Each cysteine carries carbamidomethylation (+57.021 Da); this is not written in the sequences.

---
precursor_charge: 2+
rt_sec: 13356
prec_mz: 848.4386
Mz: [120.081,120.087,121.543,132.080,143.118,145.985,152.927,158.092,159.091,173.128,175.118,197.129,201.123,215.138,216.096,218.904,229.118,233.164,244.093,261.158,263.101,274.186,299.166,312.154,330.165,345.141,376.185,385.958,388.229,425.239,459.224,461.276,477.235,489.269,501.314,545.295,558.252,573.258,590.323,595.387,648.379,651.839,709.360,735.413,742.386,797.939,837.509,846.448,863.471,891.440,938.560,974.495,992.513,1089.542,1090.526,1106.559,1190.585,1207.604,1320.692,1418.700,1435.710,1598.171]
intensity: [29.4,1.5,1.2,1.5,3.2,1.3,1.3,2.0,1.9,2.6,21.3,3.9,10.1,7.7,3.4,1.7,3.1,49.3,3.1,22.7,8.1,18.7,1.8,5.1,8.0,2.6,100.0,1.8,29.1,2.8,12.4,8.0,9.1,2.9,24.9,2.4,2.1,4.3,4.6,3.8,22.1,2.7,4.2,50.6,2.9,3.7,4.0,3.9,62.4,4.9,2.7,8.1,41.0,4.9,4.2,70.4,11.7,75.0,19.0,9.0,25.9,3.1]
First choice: LFDLTNEQSFLNVR (0.99)
PTMs: none; Explained intensity: 90%; Bond coverage: 12 of 13; From protein: Ras-related protein Rab-27A (RAB27A, P51159); Protein positions: 98-111; Order not shown by the fragments: L1-F2
Assignments: imm(F) = 120.081, y1-NH3 = 158.092, y1 = 175.118, internal LT-H2O = 197.129, internal DL-CO = 201.123, internal LT = 215.138, internal TN = 216.096, internal DL = 229.118, a2 = 233.164, internal NE = 244.093, b2 = 261.158, internal FD = 263.101, y2 = 274.186, internal DLT-H2O = 312.154, internal DLT = 330.165, internal TNE = 345.141, b3 = 376.185, y3 = 388.229, a4 = 461.276, internal FDLT = 477.235, b4 = 489.269, y4 = 501.314, b5 = 590.323, y5 = 648.379, y11-H2O^2 = 651.839, y12-H2O^2 = 709.360, y6 = 735.413, y7-NH3 = 846.448, y7 = 863.471, y8-H2O = 974.495, y8 = 992.513, y9 = 1106.559, y10-NH3 = 1190.585, y10 = 1207.604, y11 = 1320.692, y12 = 1435.710

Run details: Organism(s): Homo sapiens. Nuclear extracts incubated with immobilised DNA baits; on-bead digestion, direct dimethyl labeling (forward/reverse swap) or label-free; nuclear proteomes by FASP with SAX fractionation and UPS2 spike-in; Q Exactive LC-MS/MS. Recorded for this sample: material: peripheral blood mononuclear cell nuclear extract; treatment: none (nuclear proteome); extract: nuclear extract, FASP digest; method: label-free, SAX fractionation; fraction: SAX pH 6. Fragmentation was done with HCD.